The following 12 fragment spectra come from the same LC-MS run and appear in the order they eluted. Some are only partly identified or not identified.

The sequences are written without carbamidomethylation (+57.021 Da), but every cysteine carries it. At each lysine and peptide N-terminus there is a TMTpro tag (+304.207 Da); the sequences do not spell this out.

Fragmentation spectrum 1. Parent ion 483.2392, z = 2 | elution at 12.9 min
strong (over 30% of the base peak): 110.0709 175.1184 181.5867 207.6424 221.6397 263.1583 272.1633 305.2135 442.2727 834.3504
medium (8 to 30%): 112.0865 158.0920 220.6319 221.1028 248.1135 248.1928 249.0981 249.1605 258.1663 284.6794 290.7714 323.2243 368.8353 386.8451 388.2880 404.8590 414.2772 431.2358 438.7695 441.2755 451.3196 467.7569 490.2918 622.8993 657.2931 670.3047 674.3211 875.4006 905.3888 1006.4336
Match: no peptide assigned

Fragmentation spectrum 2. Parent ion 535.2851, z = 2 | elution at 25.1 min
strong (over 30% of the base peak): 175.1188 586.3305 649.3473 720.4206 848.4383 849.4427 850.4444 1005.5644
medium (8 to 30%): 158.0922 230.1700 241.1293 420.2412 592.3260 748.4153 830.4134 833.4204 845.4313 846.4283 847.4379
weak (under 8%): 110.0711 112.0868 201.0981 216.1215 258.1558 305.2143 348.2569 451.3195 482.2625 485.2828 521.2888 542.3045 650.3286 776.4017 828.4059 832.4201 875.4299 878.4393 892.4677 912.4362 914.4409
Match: DTAGVM[+15.9949]R - very likely
Mass error: -0.2 ppm; Cleavages seen: 6 of 6
Assigned peaks: 112.0868 (immonium R-17) | 158.0922 (y1-17) | 175.1188 (y1) | 258.1558 (y2-64) | 305.2143 (whole tag) | 420.2412 (b1) | 485.2828 (y5-64) | 521.2888 (b2) | 586.3305 (y6-64) | 592.3260 (b3) | 649.3473 (b4) | 650.3286 (y6) | 720.4206 (a5) | 748.4153 (b5)

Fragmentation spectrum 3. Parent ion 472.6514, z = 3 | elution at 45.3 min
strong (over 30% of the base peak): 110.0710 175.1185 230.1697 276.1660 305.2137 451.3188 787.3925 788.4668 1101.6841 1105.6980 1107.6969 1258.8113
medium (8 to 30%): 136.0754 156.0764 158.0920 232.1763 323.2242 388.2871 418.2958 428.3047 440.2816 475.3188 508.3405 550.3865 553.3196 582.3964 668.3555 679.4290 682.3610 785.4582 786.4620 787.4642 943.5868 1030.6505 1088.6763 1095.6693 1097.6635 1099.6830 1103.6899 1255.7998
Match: no peptide assigned

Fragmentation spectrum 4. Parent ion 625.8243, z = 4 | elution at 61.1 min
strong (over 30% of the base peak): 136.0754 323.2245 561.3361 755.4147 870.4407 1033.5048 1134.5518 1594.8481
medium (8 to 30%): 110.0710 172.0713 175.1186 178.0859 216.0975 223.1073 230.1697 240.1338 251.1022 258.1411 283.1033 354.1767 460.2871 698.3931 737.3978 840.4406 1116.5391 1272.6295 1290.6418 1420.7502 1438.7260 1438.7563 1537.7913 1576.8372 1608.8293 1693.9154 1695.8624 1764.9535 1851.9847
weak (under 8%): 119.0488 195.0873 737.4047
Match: no reliable match

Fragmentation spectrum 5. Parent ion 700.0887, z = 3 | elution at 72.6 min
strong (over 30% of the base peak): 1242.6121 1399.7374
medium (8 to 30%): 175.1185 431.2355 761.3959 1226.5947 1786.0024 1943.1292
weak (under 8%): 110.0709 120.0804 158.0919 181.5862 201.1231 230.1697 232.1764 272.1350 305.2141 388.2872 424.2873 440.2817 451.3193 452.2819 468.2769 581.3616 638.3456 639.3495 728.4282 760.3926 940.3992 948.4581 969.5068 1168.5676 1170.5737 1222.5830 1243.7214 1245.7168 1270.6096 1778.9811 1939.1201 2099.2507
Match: YIQQTKPLTLER - likely
Assigned peaks: 158.0919 (y1-17) | 175.1185 (y1) | 305.2141 (whole tag) | 440.2817 (a1) | 468.2769 (b1) | 581.3616 (b2) | 728.4282 (y6)

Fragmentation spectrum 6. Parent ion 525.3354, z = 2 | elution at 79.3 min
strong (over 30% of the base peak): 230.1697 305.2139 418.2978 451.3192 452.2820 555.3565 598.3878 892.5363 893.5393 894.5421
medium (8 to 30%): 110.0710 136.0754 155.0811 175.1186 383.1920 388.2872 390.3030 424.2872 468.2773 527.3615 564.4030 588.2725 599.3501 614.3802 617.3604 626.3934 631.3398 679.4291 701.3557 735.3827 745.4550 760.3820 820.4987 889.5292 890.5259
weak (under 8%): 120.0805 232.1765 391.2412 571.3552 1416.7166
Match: no peptide assigned

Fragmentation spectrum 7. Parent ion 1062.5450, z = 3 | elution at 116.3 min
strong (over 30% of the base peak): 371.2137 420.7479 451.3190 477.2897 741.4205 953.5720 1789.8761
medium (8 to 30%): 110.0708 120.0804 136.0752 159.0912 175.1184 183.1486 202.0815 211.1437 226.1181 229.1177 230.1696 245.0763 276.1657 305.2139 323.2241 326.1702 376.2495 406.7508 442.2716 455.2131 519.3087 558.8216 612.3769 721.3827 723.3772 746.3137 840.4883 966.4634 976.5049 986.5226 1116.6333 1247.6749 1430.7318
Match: no confident match

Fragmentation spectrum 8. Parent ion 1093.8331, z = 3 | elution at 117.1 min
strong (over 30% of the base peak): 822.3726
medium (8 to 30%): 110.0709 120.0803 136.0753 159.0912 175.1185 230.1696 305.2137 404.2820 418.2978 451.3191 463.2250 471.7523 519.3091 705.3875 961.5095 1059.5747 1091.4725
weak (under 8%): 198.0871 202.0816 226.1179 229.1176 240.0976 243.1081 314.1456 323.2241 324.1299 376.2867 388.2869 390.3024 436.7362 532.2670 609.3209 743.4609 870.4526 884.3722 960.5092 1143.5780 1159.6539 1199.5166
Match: unknown

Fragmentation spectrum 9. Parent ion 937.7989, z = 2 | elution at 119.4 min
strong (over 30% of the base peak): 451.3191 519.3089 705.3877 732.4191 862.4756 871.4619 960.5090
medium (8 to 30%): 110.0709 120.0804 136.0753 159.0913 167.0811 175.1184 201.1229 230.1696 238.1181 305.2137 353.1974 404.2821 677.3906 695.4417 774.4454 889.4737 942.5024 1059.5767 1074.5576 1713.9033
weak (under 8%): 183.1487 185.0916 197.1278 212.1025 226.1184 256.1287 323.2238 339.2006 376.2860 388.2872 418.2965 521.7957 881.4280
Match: none found

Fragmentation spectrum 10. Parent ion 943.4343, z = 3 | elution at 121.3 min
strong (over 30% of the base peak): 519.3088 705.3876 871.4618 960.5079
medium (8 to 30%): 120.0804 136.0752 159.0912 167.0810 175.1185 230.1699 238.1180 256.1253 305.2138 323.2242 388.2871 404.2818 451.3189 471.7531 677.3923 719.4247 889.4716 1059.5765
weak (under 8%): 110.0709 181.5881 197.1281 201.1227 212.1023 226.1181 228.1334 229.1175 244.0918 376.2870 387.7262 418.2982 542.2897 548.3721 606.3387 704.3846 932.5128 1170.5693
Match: no reliable match

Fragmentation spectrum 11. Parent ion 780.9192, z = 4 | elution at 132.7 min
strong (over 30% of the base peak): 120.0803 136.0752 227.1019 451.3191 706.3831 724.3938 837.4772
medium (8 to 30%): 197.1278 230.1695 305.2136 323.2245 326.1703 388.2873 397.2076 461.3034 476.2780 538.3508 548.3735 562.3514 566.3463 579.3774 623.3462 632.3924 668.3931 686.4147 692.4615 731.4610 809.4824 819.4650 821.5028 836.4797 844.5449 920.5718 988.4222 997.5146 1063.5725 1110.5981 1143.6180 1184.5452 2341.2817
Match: none found

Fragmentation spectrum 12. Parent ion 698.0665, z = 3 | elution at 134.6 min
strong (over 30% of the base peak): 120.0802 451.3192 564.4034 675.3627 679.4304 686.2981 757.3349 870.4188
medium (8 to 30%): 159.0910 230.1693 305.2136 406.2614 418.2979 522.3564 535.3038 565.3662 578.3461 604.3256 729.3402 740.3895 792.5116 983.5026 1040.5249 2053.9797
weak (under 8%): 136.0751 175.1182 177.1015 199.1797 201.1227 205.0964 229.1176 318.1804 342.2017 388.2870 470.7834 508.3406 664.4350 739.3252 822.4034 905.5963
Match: not identified

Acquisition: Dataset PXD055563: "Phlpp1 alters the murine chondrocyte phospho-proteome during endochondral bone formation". The sample was prepared from Mus musculus. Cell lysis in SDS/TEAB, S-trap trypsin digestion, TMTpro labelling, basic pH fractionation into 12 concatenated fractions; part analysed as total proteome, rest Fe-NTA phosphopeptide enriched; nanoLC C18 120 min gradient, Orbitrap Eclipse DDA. Conditions of this sample: material: chondrocytes; extract: total protein (unenriched); fraction: 02. Protein digestion was performed with trypsin.